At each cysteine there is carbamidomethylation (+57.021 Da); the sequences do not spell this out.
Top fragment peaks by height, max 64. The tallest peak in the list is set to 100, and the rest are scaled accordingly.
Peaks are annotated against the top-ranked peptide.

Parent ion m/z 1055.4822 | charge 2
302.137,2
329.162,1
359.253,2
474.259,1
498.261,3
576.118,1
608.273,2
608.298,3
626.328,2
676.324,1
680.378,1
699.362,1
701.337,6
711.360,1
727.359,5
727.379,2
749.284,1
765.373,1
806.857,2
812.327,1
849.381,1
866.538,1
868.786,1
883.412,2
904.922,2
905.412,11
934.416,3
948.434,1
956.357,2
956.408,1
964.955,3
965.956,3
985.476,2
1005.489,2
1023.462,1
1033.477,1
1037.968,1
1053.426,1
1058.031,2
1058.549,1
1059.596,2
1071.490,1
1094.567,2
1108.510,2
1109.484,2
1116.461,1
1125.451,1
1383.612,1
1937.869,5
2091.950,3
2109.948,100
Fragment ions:
474.26 y4
676.32 y6 +SD
934.42 y9 +SGN
1383.61 y14
806.86 y16^2 +QT
904.92 y18^2 +PV
1937.87 y19 +E
302.14 b3 +TAE
498.26 b5 +PV
727.36 b7 +QT
608.30 b6-18
883.41 b9-18
1071.49 b11-18
2109.95 precursor
Suggested sequence: TAEPVQTSSTSSSGNSDDAIR [0.90]
PTMs: none
Formula: C82H136N26O39
Monoisotopic mass: 2108.9458 Da
Bond coverage: 7 of 20
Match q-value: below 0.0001
Protein: Homeobox protein cut-like 1 (Cux1, P53564)
Protein positions: 685-705
Protein's organism: Mus musculus
Precursor neutral mass: 2108.950 Da

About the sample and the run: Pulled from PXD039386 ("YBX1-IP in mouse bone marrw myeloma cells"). The biological material was derived from Mus musculus. The sample: material: bone marrow myeloma cells; treatment: immunoprecipitation with anti-YBX1 antibody; extract: YBX1 immunoprecipitate, in-gel trypsin digest. The protease here was trypsin. The fragmentation method was CID, and the measurements were made on Q Exactive HF.